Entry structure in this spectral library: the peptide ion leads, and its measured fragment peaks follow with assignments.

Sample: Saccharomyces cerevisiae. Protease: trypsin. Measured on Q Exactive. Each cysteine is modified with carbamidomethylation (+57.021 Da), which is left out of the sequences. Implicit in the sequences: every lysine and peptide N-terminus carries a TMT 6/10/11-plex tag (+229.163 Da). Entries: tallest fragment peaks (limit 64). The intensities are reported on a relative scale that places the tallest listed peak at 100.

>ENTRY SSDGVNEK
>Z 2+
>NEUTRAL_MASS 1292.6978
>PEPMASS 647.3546
Peak m/z,relative abundance %,Ion
159.0768,2,
161.0926,3,
173.1499,10,
175.1566,3,
176.1599,4,
186.1534,6,
188.1601,4,
228.5127,2,
230.1141,1,
230.1707,100,intact tag
258.1659,2,
289.2077,5,a1+
301.2443,40,
315.2605,3,
317.2028,8,b1+
329.2393,52,
343.2549,5,
372.2816,2,
376.2425,2,a2+
376.2763,14,y1+
388.2769,4,
398.2610,2,
404.2343,4,b2+
414.2924,1,
416.2715,33,
422.2451,2,
447.2777,3,
457.2982,1,
459.3139,13,
469.2982,4,
487.3087,38,y2-H2O+
501.2512,2,b3-H2O+
505.3191,6,y2+
519.2621,32,b3+
530.3511,6,
558.3458,28,
576.2839,10,b4+
576.3564,12,
602.3353,2,y3-NH3+
617.3821,2,
619.3628,12,y3+
629.3829,6,
630.3715,2,
638.3519,4,precursor-H2O++
638.8452,3,precursor-NH3++
675.3523,8,b5+
718.4308,3,y4+
761.3991,2,a6+
775.4524,22,y5+
789.3950,9,b6+
890.4410,2,a7+
890.4767,1,y6+
918.4384,8,b7+
936.4479,5,
977.5104,6,y7+
1064.5438,7,
1118.5623,2,
1119.5648,3,
1120.5758,3,
1121.5682,7,
1135.5807,4,
1136.5796,7,
1137.5813,13,
1138.5911,26,
//
Match confidence: near certain, 99%

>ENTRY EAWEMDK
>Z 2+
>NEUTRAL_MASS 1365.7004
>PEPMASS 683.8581
Peak m/z,relative abundance %,Ion
120.0812,5,
136.0760,6,
173.1503,5,
175.1194,4,
175.1566,2,
176.1599,6,
185.0925,2,
186.1535,5,
188.1602,7,
228.5046,2,
228.5150,7,
229.1676,3,
230.1709,100,intact tag
245.1291,2,
248.1817,4,
313.2444,3,
315.2605,5,
331.2185,17,a1+
343.2555,4,
359.1957,2,
359.2137,31,b1+
376.2766,37,y1+
393.2350,3,
402.2555,9,a2+
430.2510,19,b2+
446.2469,4,
472.2978,3,
473.3285,7,
477.3260,4,
490.3197,4,
491.3029,9,y2+
505.2836,4,
506.3206,4,
533.2781,5,
588.3348,8,a3+
590.4120,3,
616.3289,10,b3+
619.4028,2,
622.3444,12,y3+
717.3788,6,a4+
733.3797,3,y4-H2O+
745.3730,19,b4+
749.4076,2,
751.3868,8,y4+
764.4266,2,
777.4015,5,
834.5327,6,
876.4152,4,b5+
890.4825,3,
919.4564,2,y5-H2O+
921.5584,2,
937.4684,7,y5+
991.4421,12,b6+
1008.5070,11,y6+
1008.5847,2,
1009.4529,5,
1137.5460,4,
1137.6433,3,
1208.5834,10,
1208.6882,8,
1209.5819,13,
1211.5980,7,
1211.6940,8,
1212.5929,8,
//
Match confidence: near certain, 99%